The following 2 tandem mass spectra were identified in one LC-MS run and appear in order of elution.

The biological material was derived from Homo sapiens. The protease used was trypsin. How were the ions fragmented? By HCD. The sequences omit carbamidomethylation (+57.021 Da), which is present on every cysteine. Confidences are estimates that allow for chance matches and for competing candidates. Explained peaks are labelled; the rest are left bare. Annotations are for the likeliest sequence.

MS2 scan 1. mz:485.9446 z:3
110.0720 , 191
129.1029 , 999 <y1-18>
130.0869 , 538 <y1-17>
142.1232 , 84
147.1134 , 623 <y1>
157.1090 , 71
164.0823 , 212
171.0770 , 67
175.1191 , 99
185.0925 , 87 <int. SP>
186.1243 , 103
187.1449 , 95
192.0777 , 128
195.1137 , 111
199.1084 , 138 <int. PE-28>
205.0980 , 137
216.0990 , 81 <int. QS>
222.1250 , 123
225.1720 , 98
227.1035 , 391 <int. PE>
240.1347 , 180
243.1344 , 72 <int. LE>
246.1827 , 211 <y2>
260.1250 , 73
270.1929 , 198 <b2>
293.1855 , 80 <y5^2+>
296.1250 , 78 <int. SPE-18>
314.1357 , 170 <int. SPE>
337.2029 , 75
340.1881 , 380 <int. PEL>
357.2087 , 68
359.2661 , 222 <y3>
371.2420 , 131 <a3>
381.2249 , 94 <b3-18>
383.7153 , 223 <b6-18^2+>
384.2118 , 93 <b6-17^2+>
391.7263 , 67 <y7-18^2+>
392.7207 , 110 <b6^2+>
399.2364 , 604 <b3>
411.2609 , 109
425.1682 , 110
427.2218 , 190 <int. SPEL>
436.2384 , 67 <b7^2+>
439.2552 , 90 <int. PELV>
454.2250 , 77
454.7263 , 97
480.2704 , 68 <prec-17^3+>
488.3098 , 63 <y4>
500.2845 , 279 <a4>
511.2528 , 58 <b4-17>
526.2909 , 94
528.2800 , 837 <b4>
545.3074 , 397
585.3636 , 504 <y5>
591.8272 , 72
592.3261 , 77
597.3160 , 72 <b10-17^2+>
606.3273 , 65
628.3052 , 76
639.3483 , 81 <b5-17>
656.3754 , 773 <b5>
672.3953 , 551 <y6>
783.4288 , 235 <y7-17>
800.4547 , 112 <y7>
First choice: RLEEKQSPELVK, probability 0.99

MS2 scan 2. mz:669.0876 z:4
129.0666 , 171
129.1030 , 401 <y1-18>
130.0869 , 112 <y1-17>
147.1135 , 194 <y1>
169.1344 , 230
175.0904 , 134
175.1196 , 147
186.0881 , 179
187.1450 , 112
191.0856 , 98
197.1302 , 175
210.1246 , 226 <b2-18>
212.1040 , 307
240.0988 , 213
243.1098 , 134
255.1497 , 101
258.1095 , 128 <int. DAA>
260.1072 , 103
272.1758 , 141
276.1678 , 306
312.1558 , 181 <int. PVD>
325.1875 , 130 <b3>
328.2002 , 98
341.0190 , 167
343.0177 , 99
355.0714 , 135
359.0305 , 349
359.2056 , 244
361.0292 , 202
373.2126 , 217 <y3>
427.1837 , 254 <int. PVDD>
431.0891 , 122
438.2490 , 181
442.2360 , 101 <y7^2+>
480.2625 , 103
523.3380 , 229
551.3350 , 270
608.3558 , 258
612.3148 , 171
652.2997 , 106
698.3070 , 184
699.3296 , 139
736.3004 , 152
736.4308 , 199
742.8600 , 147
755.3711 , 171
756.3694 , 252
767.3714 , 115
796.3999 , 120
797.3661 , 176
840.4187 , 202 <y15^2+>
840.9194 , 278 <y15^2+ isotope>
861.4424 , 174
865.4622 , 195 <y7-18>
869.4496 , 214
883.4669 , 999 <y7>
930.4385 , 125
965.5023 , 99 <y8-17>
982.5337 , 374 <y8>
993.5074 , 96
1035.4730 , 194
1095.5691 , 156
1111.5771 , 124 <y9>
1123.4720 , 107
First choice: [Acetyl]-GKPNIGQEQPVDDAAEVPQREPEK, probability 0.90